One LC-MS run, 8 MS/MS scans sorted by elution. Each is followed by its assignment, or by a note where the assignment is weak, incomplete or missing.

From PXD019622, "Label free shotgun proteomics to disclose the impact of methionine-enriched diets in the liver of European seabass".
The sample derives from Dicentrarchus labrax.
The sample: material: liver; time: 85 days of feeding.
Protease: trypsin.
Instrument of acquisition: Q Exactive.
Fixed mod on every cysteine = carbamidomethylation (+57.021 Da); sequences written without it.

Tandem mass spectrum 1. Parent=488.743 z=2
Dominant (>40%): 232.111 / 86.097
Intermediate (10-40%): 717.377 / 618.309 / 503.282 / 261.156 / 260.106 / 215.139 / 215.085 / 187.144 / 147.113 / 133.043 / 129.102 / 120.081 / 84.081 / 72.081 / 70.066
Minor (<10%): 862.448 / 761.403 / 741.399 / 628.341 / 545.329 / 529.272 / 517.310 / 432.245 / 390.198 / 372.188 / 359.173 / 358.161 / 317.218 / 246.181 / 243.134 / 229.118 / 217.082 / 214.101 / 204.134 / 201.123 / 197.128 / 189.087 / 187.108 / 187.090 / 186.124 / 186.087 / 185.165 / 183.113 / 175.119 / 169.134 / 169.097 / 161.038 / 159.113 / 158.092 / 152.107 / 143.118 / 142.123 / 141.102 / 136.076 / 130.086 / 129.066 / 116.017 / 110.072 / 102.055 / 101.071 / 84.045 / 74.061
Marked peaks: no assignments
Ranking: unassigned

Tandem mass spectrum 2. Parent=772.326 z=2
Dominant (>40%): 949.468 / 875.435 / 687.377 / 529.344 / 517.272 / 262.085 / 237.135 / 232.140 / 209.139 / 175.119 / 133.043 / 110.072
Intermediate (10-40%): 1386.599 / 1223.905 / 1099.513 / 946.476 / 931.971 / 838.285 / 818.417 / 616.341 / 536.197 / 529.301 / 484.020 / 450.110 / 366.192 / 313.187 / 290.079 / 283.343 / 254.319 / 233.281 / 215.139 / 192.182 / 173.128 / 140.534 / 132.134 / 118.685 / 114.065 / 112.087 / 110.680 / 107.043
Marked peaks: no assignments
Ranking: unknown

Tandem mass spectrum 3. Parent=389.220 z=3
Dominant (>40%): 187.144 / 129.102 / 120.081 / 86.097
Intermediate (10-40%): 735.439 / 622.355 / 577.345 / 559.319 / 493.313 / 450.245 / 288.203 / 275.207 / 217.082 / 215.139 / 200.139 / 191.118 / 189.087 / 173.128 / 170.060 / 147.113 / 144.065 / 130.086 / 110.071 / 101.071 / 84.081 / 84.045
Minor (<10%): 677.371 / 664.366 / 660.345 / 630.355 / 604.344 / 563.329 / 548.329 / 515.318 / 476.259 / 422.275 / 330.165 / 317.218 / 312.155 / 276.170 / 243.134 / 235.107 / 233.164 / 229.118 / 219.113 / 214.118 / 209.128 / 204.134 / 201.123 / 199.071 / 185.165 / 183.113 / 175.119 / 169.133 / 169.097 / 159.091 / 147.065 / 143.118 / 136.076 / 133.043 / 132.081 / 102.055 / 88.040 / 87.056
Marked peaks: no assignments
Ranking: no reliable match

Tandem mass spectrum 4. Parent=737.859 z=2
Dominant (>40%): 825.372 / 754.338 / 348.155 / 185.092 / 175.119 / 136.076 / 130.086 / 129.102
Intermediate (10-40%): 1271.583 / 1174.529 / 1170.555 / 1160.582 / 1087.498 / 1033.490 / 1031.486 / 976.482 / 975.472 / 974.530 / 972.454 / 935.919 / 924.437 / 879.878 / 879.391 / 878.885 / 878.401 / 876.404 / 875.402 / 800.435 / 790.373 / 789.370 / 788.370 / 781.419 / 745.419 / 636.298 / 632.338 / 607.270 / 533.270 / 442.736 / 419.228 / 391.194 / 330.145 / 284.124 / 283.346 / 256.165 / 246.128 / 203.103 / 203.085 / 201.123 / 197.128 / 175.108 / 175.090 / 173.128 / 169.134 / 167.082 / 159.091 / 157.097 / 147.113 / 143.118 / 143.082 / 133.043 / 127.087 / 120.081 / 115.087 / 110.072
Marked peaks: no assignments
Ranking: no confident match

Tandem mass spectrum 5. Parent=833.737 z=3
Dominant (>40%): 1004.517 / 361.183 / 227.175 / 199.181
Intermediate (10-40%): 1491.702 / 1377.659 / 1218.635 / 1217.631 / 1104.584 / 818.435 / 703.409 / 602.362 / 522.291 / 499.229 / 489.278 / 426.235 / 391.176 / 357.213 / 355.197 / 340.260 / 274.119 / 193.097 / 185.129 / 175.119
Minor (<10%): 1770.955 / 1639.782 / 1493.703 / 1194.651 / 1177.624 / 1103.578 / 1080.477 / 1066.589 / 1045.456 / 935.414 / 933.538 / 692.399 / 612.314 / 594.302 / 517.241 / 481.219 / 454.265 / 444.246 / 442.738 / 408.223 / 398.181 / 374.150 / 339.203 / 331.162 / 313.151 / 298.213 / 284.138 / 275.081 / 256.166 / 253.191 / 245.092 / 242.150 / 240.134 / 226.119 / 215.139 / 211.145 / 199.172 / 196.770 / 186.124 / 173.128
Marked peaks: no assignments
Ranking: no peptide assigned

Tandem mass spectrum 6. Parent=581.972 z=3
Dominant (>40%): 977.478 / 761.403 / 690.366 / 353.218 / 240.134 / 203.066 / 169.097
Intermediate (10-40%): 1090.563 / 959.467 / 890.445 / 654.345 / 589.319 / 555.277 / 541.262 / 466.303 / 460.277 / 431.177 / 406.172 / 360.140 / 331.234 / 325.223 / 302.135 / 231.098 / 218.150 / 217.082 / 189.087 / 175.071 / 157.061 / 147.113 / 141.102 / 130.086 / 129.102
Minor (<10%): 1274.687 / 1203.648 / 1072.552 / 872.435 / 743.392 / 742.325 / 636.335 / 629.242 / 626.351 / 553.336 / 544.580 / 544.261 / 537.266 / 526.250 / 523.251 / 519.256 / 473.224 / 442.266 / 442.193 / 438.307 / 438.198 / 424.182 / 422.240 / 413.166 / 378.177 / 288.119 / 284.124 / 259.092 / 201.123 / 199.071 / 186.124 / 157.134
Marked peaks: no assignments
Ranking: unknown

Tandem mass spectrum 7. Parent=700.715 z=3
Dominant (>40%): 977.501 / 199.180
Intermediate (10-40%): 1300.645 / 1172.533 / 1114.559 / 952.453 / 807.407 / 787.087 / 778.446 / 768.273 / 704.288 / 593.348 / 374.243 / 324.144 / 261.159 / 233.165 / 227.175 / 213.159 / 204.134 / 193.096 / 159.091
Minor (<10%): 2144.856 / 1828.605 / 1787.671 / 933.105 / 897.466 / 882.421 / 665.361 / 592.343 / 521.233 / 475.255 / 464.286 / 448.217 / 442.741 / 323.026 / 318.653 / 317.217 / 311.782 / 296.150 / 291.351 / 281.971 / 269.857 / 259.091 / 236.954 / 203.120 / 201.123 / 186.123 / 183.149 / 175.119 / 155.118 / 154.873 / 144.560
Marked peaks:
175.119  y1
977.501  y8
1114.559  y9
1300.645  y10
807.407  y13²⁺
227.175  b2
374.243  b3
199.180  a2
475.255  FIVD internal
159.091  Imm-W
Ranking: {"LIFIVDVWHPELTAYQR": "strong"}
Further peaks fit a co-eluting peptide: VMTENELLGYACEQFLGK, charge 3, m/z 701.34; its peaks: y2 204.134, y3 317.217, y4 464.286, y5 592.343, b6 704.288, y8 952.453, y10 1172.533

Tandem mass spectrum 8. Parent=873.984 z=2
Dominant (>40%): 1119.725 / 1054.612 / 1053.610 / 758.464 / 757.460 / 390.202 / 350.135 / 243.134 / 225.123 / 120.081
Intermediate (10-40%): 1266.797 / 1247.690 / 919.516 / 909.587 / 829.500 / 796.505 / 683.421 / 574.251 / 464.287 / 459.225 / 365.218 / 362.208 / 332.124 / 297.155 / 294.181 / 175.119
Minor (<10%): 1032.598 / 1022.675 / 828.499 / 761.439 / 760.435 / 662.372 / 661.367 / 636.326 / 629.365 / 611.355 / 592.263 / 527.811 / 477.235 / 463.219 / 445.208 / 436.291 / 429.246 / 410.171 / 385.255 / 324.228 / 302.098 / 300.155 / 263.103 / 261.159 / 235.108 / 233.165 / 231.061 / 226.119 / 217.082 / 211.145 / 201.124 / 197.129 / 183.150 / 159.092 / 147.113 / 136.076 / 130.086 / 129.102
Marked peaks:
175.119  y1
385.255  y3
683.421  y6
796.505  y7
909.587  y8
1022.675  y9
1119.725  y10
1266.797  y11
263.103  b2
350.135  b3
332.124  b3-H2O
235.108  a2
324.228  PLL internal
120.081  Imm-F
Ranking: {"FDSMFPLLIAQVPIR": "very strong"}